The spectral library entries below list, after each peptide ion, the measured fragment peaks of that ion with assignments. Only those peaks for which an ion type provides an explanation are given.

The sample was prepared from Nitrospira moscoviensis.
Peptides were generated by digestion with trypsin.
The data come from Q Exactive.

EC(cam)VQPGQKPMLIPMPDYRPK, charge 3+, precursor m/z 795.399
201.105, 31 [internal PM-CO]
228.133, 11 [internal VQ]
229.099, 19 [internal PM]
244.164, 5 [y2]
262.084, 5 [a2]
272.068, 35 [b2-H2O]
283.139, 30 [internal QPG]
290.079, 35 [b2]
320.170, 5 [internal YR]
342.183, 11 [internal PML]
371.136, 23 [b3-H2O]
388.163, 7 [internal C(cam)VQ]
388.208, 16 [y6++]
389.147, 10 [b3]
411.233, 24 [internal PGQK]
455.268, 6 [internal PMLI]
470.277, 10 [internal KPML]
499.194, 6 [b4-H2O]
502.255, 5 [y8++]
517.206, 5 [b4]
532.249, 5 [internal PDYR]
546.304, 5 [y4-NH3]
563.327, 76 [y4]
639.324, 11 [internal PGQKPM]
678.355, 6 [y5]
760.338, 7 [internal PMPDYR]
775.405, 54 [y6]
848.471, 4 [y14-H2O++]
906.439, 8 [y7]
934.501, 6 [y16++]
986.481, 4 [y8-NH3]
1003.497, 100 [y8]
1116.573, 7 [y9]
1268.595, 3 [b11]
1457.756, 22 [y12]
Estimated probability: 99%

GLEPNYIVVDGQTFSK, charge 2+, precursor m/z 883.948
129.102, 8 [y1-H2O]
130.085, 4 [y1-NH3]
136.075, 7 [Imm-Y]
143.117, 62 [a2]
147.112, 5 [y1]
171.112, 35 [b2]
184.107, 13 [internal PN-CO]
186.086, 3 [internal GQ]
209.091, 4 [internal EP-H2O]
212.102, 100 [internal PN]
216.133, 4 [y2-H2O]
227.101, 4 [internal EP]
234.144, 16 [y2]
249.158, 4 [internal YI-CO]
250.117, 11 [internal NY-CO]
277.155, 4 [internal YI]
278.112, 9 [internal NY]
300.154, 4 [b3]
301.112, 6 [internal DGQ]
375.164, 99 [internal PNY]
381.211, 18 [y3]
391.196, 7 [internal NYI]
400.179, 4 [internal VDGQ]
402.159, 4 [internal DGQT]
482.259, 24 [y4]
488.249, 27 [internal PNYI]
494.224, 6 [b5-NH3]
587.317, 13 [internal PNYIV]
657.288, 4 [b6-NH3]
667.337, 48 [y6]
674.313, 4 [b6]
764.356, 4 [y7-H2O]
782.364, 43 [y7]
863.419, 4 [y8-H2O]
881.431, 58 [y8]
962.487, 6 [y9-H2O]
980.499, 83 [y9]
1093.581, 34 [y10]
1256.647, 18 [y11]
1370.693, 7 [y12]
1467.735, 10 [y13]
Estimated probability: 99%

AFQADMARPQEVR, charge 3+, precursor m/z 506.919
120.080, 100 [Imm-F]
158.092, 5 [y1-NH3]
175.119, 30 [y1]
191.117, 63 [a2]
219.112, 10 [b2]
274.185, 35 [y2]
485.247, 4 [y8-NH3++]
493.762, 30 [y8++]
551.272, 14 [y9++]
586.791, 39 [y10++]
628.334, 13 [y5]
641.815, 6 [y11-H2O++]
642.306, 24 [y11-NH3++]
650.821, 37 [y11++]
724.351, 4 [y12++]
838.432, 7 [y7-NH3]
Estimated probability: 99%

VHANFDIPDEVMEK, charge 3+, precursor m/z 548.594
120.080, 57 [Imm-F]
129.102, 99 [y1-H2O]
130.086, 60 [y1-NH3]
147.112, 89 [y1]
237.134, 97 [b2]
276.156, 20 [y2]
308.170, 54 [b3]
342.129, 63 [internal PDE]
344.141, 17 [internal DEV]
407.196, 47 [y3]
422.212, 40 [b4]
424.194, 67 [y7++]
441.198, 25 [internal DIPD]
489.197, 77 [internal EVME]
496.241, 22 [b9-H2O++]
506.266, 17 [y4]
569.278, 21 [b5]
635.298, 16 [y5]
684.309, 100 [b6]
750.334, 38 [y6]
847.380, 66 [y7]
Estimated probability: 99%